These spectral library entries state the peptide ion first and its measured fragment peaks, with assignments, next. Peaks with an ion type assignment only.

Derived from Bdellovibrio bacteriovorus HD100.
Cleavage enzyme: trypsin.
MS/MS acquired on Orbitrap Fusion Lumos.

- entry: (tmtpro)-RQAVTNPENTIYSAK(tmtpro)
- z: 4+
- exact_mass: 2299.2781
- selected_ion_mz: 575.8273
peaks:
305.214 [25] (whole tag)
451.320 [63] (y1)
487.788 [100] (b6²⁺)
522.355 [44] (y2)
600.834 [57] (b8²⁺)
609.387 [35] (y3)
657.858 [72] (b9²⁺)
699.373 [32] (b10-H2O²⁺)
708.382 [52] (b10²⁺)
772.447 [49] (y4)
Est. probability: 99%

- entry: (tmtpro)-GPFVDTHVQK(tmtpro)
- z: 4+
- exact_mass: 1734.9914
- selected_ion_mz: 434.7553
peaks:
110.071 [11] (imm(H))
209.139 [3] (internal HV-CO)
237.134 [3] (internal HV)
239.114 [6] (internal TH)
305.214 [10] (whole tag)
334.241 [4] (a1)
336.130 [4] (internal DTH-H2O)
338.182 [3] (internal THV)
354.140 [12] (internal DTH)
362.235 [100] (b1)
408.256 [13] (y4²⁺)
451.319 [16] (y1)
453.208 [8] (internal VDTH)
458.780 [7] (y5²⁺)
507.785 [3] (y6-NH3²⁺)
516.291 [12] (y6²⁺)
557.319 [3] (y7-NH3²⁺)
561.366 [3] (y2-H2O)
562.350 [12] (y2-NH3)
565.827 [6] (y7²⁺)
578.361 [13] (a3)
579.377 [29] (y2)
606.354 [23] (b3)
639.360 [4] (y8²⁺)
678.446 [17] (y3)
Est. probability: 99%

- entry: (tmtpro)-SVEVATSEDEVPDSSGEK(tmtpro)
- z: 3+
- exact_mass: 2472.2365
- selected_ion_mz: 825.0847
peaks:
213.087 [14] (internal PD)
217.081 [6] (internal SE)
245.077 [17] (internal ED)
300.119 [14] (internal PDS)
305.214 [4] (whole tag)
332.108 [16] (internal SED)
374.119 [4] (internal EDE)
392.245 [7] (b1)
433.158 [15] (internal TSED)
451.319 [42] (y1)
461.148 [8] (internal SEDE)
491.313 [7] (b2)
503.263 [13] (y7-H2O²⁺)
512.267 [52] (y7²⁺)
580.359 [10] (y2)
620.357 [56] (b3)
637.383 [37] (y3)
701.407 [3] (b4-H2O)
719.425 [71] (b4)
724.413 [19] (y4)
790.463 [68] (b5)
811.448 [29] (y5)
873.490 [7] (b6-H2O)
891.508 [33] (b6)
926.471 [18] (y6)
960.527 [8] (b7-H2O)
978.538 [5] (b7)
1005.508 [6] (y7-H2O)
1023.526 [100] (y7)
1107.576 [9] (b8)
1222.602 [9] (b9)
1351.657 [23] (b10)
1450.713 [7] (b11)
1451.716 [9] (b11 13C)
Est. probability: 99%

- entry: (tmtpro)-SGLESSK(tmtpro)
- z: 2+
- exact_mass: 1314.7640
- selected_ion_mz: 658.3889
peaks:
305.214 [45] (whole tag)
364.251 [15] (a1)
392.245 [65] (b1)
449.267 [39] (b2)
451.319 [65] (y1)
534.355 [38] (a3)
538.351 [60] (y2)
562.351 [70] (b3)
625.383 [100] (y3)
649.383 [45] (prec-H2O²⁺)
663.397 [18] (a4)
691.393 [96] (b4)
736.418 [9] (y4-H2O)
750.434 [8] (a5)
754.425 [63] (y4)
760.414 [7] (b5-H2O)
778.424 [52] (b5)
837.460 [7] (a6)
847.447 [17] (b6-H2O)
865.457 [34] (b6)
867.514 [21] (y5)
924.532 [55] (y6)
Est. probability: 99%

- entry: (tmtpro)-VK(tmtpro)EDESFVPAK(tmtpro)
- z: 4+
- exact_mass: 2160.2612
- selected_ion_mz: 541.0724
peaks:
305.215 [14] (whole tag)
310.209 [7] (y3²⁺)
418.796 [3] (b2²⁺)
451.319 [100] (y1)
505.331 [13] (y2-NH3)
522.356 [46] (y2)
605.351 [9] (b5²⁺)
619.410 [20] (y3)
639.863 [11] (b6-H2O²⁺)
648.868 [16] (b6²⁺)
722.401 [7] (b7²⁺)
Est. probability: 99%

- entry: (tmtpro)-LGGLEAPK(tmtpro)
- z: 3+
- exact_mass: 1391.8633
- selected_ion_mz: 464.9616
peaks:
274.690 [83] (y2²⁺)
305.214 [22] (whole tag)
418.298 [23] (b1)
451.320 [92] (y1)
475.318 [12] (b2)
532.340 [100] (b3)
548.371 [97] (y2)
617.431 [16] (a4)
645.424 [84] (b4)
774.468 [41] (b5)
845.503 [14] (b6)
Est. probability: 99%